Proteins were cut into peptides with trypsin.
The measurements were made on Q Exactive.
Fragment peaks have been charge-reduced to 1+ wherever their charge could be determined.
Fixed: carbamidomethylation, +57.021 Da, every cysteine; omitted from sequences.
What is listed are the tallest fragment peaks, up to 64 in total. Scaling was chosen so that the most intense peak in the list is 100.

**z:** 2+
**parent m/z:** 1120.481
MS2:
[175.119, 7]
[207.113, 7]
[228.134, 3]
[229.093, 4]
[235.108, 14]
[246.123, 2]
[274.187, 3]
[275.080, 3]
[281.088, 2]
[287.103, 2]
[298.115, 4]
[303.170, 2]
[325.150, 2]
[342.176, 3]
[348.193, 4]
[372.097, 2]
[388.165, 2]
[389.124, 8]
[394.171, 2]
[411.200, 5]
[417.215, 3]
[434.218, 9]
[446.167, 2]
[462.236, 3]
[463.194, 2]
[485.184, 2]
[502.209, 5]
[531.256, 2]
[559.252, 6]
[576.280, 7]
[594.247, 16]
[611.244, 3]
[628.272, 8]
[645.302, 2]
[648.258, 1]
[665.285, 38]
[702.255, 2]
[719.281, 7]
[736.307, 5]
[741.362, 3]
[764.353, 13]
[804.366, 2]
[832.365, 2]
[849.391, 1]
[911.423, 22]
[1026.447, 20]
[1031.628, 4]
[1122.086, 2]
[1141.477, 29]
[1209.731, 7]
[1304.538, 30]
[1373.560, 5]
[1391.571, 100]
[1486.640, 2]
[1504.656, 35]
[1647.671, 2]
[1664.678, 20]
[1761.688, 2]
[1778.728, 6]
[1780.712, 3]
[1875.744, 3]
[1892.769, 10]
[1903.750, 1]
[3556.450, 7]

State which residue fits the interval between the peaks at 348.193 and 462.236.
The separation is 114.043, consistent with asparagine (N) at residue mass 114.043.

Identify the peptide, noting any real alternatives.
YAINNCISYDDFVACCVR [secure, 99%]

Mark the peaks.
y_1 (175.119), a_2 (207.113), internal-IN (228.134), internal-NN (229.093), b_2 (235.108), y_2 (274.187), internal-NC (275.080), internal-INN (342.176), b_3 (348.193), internal-NCI (388.165), internal-NNC (389.124), y_3 (434.218), b_4 (462.236), internal-INNC (502.209), b_5-NH3 (559.252), b_5 (576.280), y_4 (594.247), y_5-NH3 (648.258), y_5 (665.285), b_6-NH3 (719.281), b_6 (736.307), y_6 (764.353), b_7-NH3 (832.365), b_7 (849.391), y_7 (911.423), y_8 (1026.447), y_9 (1141.477), y_10 (1304.538), y_11-H2O (1373.560), y_11 (1391.571), y_12-H2O (1486.640), y_12 (1504.656), y_13-NH3 (1647.671), y_13 (1664.678), y_14-NH3 (1761.688), y_14 (1778.728), y_15-NH3 (1875.744), y_15 (1892.769)

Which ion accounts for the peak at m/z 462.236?
Peak at m/z 462.236, assigned b_4: the first 4 residues (YAIN), charge 1+.

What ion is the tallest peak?
The ion y_11 gives the peak at m/z 1391.571; it corresponds to the last 11 residues (SYDDFVACCVR), charge 1+.